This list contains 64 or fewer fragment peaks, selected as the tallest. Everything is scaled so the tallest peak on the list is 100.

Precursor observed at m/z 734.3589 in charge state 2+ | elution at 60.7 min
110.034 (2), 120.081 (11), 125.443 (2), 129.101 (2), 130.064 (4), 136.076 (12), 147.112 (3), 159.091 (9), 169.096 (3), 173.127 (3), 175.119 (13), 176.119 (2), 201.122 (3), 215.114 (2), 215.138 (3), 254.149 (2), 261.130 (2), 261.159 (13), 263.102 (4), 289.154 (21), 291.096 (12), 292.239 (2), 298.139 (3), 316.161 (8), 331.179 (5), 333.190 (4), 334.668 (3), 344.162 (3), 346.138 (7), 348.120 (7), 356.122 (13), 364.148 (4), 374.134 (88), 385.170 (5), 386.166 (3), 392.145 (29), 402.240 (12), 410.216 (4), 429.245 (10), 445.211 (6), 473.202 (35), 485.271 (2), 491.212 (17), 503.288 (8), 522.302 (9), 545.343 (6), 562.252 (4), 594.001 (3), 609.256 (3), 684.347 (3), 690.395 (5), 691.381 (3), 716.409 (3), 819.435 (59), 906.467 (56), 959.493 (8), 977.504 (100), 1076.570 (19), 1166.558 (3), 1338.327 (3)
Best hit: [+27.9949]-DFTVASPAEFVTR
Posterior probability: 0.85
Modifications: formylation on the N-terminus
Formula: C66H98N16O22
Calculated monoisotopic mass: 1466.7042 Da
Matched intensity: 70%
Bonds covered: 7 of 12
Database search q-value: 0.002
Neutral mass: 1466.703 Da
Residues the ladder does not order: D1-F2, P7-E9, F10-T12
Interpreted peaks: 175.119 is y1 +R | 522.302 is y4 +FVT | 819.435 is y7 +PAE | 906.467 is y8 +S | 977.504 is y9 +A | 1076.570 is y10 +V | 291.096 is b2 +[+27.9949]-DF | 392.145 is b3 +T | 491.212 is b4 +V | 562.252 is b5 +A | 959.493 is y9-H2O | 374.134 is b3-H2O | 473.202 is b4-H2O | 263.102 is a2 | 364.148 is a3 | 169.096 is int(PA) | 173.127 is int(TV-CO) | 201.122 is int(TV) | 298.139 is int(PAE) | 385.170 is int(SPAE) | 120.081 is imm(F)

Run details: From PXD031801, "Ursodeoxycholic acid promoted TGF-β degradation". Species of origin: Mus musculus. Proteolysis was carried out with trypsin. Instrument: Orbitrap Fusion Lumos; fragmentation: HCD.